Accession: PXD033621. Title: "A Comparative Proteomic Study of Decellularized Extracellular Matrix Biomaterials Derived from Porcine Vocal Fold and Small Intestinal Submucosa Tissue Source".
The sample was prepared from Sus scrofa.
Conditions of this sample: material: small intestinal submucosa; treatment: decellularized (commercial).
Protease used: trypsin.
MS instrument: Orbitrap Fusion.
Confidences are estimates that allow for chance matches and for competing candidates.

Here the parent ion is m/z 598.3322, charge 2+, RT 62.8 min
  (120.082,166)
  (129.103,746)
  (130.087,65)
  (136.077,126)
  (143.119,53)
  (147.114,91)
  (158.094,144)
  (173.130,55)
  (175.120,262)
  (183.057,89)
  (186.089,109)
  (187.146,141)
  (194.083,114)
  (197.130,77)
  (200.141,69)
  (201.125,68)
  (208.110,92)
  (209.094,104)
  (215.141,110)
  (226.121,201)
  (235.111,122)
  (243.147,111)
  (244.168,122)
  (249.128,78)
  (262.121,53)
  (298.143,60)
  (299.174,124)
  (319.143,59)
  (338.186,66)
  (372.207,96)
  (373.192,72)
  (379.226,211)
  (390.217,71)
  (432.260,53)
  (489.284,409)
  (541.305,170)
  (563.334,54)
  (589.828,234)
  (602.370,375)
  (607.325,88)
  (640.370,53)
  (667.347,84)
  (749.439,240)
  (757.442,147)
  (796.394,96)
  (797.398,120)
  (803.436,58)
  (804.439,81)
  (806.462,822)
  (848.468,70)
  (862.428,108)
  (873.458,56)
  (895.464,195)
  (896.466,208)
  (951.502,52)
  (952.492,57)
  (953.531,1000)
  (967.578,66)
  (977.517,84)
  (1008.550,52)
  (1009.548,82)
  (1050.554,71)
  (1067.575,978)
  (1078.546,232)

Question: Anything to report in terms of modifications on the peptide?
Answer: No, there is none to report.

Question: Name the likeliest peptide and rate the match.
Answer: KNFGFLGGSLR - very strong, 99%

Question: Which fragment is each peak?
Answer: y1 at 175.120; y4 at 432.260; y5 at 489.284; y6 at 602.370; y7 at 749.439; y8 at 806.462; y9 at 953.531; y10 at 1067.575; b2 at 243.147; b3 at 390.217; y1-NH3 at 158.094; y10-NH3 at 1050.554; b2-NH3 at 226.121; b3-H2O at 372.207; b3-NH3 at 373.192; b8-H2O at 803.436; prec-NH3++ at 589.828; int(SL-CO) at 173.130; int(SL) at 201.125; int(NF) at 262.121; int(NFG) at 319.143; imm. F at 120.082

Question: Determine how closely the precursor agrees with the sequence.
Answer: From the calculated m/z, 598.3327, an error of -0.9 ppm follows.

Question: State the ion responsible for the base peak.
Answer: The peak at m/z 953.531 is assigned to y9, which represents the last 9 residues (FGFLGGSLR), charge 1+.

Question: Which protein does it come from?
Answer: Collagen alpha-5(VI) chain (COL6A5, A0A8D1H7U8), residues 97 to 107; the same sequence is also encoded elsewhere (other genes: 20).